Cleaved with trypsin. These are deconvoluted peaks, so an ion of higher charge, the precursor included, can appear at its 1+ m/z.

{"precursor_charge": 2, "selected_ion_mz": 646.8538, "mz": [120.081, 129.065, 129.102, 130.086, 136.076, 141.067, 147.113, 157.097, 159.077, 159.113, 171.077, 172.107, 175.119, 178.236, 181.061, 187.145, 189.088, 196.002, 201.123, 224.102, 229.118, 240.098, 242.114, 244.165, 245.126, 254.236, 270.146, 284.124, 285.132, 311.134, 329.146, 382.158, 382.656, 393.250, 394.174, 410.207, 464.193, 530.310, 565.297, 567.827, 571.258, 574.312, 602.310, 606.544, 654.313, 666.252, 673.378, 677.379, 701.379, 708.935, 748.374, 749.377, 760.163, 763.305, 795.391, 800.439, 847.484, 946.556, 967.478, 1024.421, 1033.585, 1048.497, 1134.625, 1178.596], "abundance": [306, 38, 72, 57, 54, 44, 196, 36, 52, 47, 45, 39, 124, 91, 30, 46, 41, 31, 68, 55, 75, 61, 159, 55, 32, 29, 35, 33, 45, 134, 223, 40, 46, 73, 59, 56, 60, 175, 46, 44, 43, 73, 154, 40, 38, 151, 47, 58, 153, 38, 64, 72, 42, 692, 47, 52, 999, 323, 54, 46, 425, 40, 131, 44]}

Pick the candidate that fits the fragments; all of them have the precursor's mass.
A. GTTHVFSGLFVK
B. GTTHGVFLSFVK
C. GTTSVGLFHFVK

GTTSVGLFHFVK, candidate C. Matched b and y fragment ions: 6 for A, 6 for B and 9 for C.

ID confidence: 99%
Peaks accounted for:
120.08: Imm-F
129.10: y1-H2O
130.09: y1-NH3
141.07: b2-H2O
147.11: y1
157.10: internal VG
159.08: b2
171.08: internal TS-H2O
189.09: internal TS
242.11: b3-H2O
329.15: b4-H2O
393.25: y3
530.31: y4
677.38: y5
847.48: y7
946.56: y8
1033.59: y9
1134.63: y10